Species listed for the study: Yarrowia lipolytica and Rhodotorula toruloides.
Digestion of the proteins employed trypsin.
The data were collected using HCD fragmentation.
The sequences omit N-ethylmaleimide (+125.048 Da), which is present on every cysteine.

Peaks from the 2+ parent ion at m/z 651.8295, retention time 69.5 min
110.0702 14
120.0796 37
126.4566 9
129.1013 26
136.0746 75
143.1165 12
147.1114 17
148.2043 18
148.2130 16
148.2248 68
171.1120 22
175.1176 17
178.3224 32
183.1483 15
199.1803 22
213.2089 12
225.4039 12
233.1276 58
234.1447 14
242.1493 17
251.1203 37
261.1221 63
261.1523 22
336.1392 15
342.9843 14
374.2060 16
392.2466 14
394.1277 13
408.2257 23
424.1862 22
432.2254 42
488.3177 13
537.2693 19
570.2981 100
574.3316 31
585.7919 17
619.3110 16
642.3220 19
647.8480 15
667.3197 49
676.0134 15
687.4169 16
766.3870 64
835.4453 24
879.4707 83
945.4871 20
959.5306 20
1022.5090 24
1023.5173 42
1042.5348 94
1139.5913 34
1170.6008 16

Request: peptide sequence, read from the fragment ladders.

Neutral mass 1301.644 Da (precursor m/z 651.8295, 2+).

For the y series, read from the C-terminus and start from water plus a proton (19.018):
y1 147.1114: +128.0936 = K
y2 261.1523: +114.0409 = N
y3 408.2257: +147.0734 = F
y5 667.3197: +259.0940 = a gap that may be M + Q (this step gives no order)
y6 766.3870: +99.0673 = V
y7 879.4707: +113.0837 = L/I
y8 1042.5348: +163.0641 = Y
y9 1139.5913: +97.0565 = P
Delta mass, final y ion to intact peptide (MH+): 163.06 = Y

b ions read from the N-terminal end; the starting point is a proton (1.007):
b2 261.1221: +260.1148 = a gap that may be L/I + M(+15.99), or P + Y (this step gives no order)
b3 424.1862: +163.0641 = Y
b4 537.2693: +113.0831 = L/I

What the steps support is YPYLV<gap 259.0940>FNK; they leave the rest open. Mass does not tell L from I, so L stands for either.

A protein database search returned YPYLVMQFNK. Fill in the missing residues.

259.0940 Da is MQ, whose residues add up to 259.099.
The whole peptide comes to 1301.648 Da, against 1301.644 measured.

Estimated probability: 99%
Marked peaks:
120.0796	Imm-F
129.1013	y1-H2O
136.0746	Imm-Y
147.1114	y1
233.1276	a2
261.1221	b2
261.1523	y2
374.2060	internal PYL
408.2257	y3
424.1862	b3
537.2693	b4
570.2981	y9^2
667.3197	y5
766.3870	y6
879.4707	y7
1042.5348	y8
1139.5913	y9